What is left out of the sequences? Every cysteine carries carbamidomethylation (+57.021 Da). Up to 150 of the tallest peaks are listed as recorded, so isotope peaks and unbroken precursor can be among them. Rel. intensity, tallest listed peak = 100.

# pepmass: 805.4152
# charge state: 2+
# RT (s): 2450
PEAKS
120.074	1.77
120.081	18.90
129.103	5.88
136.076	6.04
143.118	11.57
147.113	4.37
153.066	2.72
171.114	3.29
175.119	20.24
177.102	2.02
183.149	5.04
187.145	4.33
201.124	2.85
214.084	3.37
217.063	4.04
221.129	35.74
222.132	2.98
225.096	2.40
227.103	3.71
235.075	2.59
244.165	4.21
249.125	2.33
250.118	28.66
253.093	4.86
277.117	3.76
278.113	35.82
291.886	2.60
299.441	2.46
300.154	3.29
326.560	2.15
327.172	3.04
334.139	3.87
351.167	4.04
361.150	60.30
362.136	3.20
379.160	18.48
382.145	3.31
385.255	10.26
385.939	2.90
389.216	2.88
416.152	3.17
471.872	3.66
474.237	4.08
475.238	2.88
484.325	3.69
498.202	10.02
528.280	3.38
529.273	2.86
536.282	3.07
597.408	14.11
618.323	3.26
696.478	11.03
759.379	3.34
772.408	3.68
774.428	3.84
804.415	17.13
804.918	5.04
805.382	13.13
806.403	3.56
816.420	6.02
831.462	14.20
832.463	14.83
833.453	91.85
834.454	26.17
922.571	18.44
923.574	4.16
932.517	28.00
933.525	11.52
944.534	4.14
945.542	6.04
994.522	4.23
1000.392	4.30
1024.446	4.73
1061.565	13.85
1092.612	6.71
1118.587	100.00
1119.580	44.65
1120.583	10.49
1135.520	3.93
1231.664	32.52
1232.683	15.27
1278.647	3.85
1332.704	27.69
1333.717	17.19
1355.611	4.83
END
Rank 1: NYTIGEVPISFVDR (0.99)
Formula: C73H112N18O23; Theoretical neutral mass: 1608.8148 Da; Intensity explained: 65%; Bonds covered: 9 of 13; Source protein: Dolichol-phosphate mannosyltransferase subunit 1 (DPM1, O60762); Position in protein: 221-234; Organism: Homo sapiens; Observed mass: 1608.816 Da; Stretches of unproven order: N1-Y2, P8-S10, V12-D13
Fragment assignments:
| m/z | ion |
|---|---|
| 120.08 | imm F |
| 136.08 | imm Y |
| 143.12 | int(IG-CO) |
| 171.11 | int(IG) |
| 175.12 | y1 |
| 201.12 | int(IS) |
| 250.12 | a2 |
| 278.11 | b2 |
| 300.15 | int(IGE) |
| 351.17 | a3 |
| 361.15 | b3-H2O |
| 362.14 | b3-NH3 |
| 379.16 | b3 |
| 389.22 | y3 |
| 474.24 | b4-H2O |
| 536.28 | y4 |
| 816.42 | y7-NH3 |
| 833.45 | y7 |
| 834.45 | y7 iso1 |
| 932.52 | y8 |
| 933.53 | y8 iso1 |
| 1061.57 | y9 |
| 1118.59 | y10 |
| 1119.58 | y10 iso1 |
| 1120.58 | y10 iso2 |
| 1231.66 | y11 |
| 1332.70 | y12 |
| 1333.72 | y12 iso1 |

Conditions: Species of origin: Homo sapiens. Deep proteome profiling of two hepatocellular carcinoma cell lines, Hep3B and MHCC97H, for the Chinese Human Proteome Project covering chromosomes 1, 8 and 20. Each cell line lysate was digested and separated into 24 fractions, and each was analysed in two technical replicates. The sample: run type: fraction series; strain: Hep3B; material: cells; health: hepatocellular carcinoma; method: Q Exactive, data-dependent LC-MS/MS; fraction: fraction 8. Fragmentation method: HCD.